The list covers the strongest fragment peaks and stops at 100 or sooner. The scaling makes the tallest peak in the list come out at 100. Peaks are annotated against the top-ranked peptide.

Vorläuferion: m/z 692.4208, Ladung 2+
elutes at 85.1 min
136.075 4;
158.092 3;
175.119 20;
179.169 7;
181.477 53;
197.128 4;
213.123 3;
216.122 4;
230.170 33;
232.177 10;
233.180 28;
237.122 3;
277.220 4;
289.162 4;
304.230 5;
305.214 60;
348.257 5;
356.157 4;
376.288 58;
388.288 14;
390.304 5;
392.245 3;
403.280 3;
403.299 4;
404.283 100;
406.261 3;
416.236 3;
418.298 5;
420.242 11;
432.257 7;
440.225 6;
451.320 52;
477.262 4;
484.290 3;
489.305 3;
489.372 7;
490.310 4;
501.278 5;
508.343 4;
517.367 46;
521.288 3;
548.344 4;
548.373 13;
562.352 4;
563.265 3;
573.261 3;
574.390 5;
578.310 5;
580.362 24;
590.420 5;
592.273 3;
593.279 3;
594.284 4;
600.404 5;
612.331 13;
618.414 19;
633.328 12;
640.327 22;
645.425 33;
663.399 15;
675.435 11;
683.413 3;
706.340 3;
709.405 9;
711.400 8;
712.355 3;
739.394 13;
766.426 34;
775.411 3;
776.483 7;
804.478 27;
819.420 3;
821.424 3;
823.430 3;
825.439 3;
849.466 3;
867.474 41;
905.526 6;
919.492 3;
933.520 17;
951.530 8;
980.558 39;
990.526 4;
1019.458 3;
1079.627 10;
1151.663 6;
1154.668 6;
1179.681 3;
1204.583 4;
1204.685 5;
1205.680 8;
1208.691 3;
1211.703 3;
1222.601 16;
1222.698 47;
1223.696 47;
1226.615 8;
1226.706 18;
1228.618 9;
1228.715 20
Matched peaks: intact tag (305.214), a1 (376.288), b1 (404.283), y1 (451.320), a2 (489.372), b2 (517.367), y2-H2O (562.352), y2 (580.362), a3 (590.420), b3-H2O (600.404), b3 (618.414), b4 (675.435), parent-H2O++ (683.413), y3 (709.405), y4 (766.426), a5 (776.483), b5 (804.478), y5-H2O (849.466), y5 (867.474), a6 (905.526), b6 (933.520), y6 (980.558)
First choice: (+304.21)-VITGEEK(+304.21)
Match probability: 75%
Close rivals: (+304.21)-VLTGEEK(+304.21) (prob. 20%)
The I/L forms fit the peaks equally well.

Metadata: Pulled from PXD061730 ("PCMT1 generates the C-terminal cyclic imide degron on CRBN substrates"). Species listed for the study: Homo sapiens and Mus musculus. Conditions of this sample: run type: fraction series; material: hippocampus; tmt channels: wild type and Crbn knockout mice (4 each); fraction: 4. The enzyme used for digestion was trypsin. Fragmentation by HCD; spectra measured on Orbitrap Eclipse.